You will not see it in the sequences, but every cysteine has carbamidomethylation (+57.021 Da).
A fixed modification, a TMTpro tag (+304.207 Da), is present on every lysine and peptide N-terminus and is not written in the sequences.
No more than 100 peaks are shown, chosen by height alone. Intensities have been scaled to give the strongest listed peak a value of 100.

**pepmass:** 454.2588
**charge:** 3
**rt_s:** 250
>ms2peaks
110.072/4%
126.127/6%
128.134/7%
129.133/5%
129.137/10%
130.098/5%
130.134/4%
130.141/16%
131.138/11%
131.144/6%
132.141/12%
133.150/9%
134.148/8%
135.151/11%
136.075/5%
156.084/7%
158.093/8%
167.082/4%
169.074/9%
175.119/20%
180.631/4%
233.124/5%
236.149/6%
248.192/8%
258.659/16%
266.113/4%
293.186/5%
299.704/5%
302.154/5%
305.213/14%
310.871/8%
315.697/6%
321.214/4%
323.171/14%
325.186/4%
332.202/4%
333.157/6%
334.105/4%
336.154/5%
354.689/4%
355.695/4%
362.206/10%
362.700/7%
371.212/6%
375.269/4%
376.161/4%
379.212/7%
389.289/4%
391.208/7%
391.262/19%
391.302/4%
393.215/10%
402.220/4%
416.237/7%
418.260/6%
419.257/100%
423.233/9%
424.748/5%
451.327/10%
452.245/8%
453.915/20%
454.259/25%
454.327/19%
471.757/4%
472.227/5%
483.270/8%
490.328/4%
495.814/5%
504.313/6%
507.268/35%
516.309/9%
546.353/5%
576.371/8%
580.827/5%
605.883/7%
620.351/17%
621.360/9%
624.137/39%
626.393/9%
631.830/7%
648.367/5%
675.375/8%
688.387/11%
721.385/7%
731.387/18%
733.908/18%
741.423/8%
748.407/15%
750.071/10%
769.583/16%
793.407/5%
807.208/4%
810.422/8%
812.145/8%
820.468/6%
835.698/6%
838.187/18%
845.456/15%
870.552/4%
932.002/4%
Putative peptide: NPPQLQGFR
Confidence: 0.99
Other candidates: nothing close
Mods: only the fixed ones
Chemical formula: C55[13C]7H98N16[15N]2O16
Mass error: -2.8 ppm
Intensity explained: 47%
Cleavages seen: 7 of 8
Protein: Signal transducer and activator of transcription 2 (STAT2, P52630)
Species: Homo sapiens
Measured neutral mass: 1359.755 Da
Order taken from the database: G7-F8
Identified fragments: 126.127 is tag reporter; 128.134 is tag reporter; 129.133 is tag reporter; 129.137 is tag reporter; 130.134 is tag reporter; 130.141 is tag reporter; 131.138 is tag reporter; 131.144 is tag reporter; 132.141 is tag reporter; 133.150 is tag reporter; 134.148 is tag reporter; 135.151 is tag reporter; 158.093 is y1-NH3; 175.119 is y1; 305.213 is whole tag; 323.171 is internal PPQ; 333.157 is internal QGF; 379.212 is y3; 391.262 is a1; 419.257 is b1; 423.233 is y7^2+; 454.259 is prec^3+; 471.757 is y8^2+; 507.268 is y4; 516.309 is b2; 620.351 is y5; 621.360 is y5 isotope; 731.387 is y6-NH3; 741.423 is b4; 748.407 is y6; 845.456 is y7

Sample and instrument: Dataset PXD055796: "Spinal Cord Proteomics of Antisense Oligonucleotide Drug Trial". The sample was prepared from Homo sapiens. Experimental condition: run type: fraction series; material: spinal cord tissue; extract: high-pH reversed-phase peptide fraction; fraction: 87. Proteolysis was carried out with trypsin. MS instrument: Orbitrap Astral | fragmentation: HCD.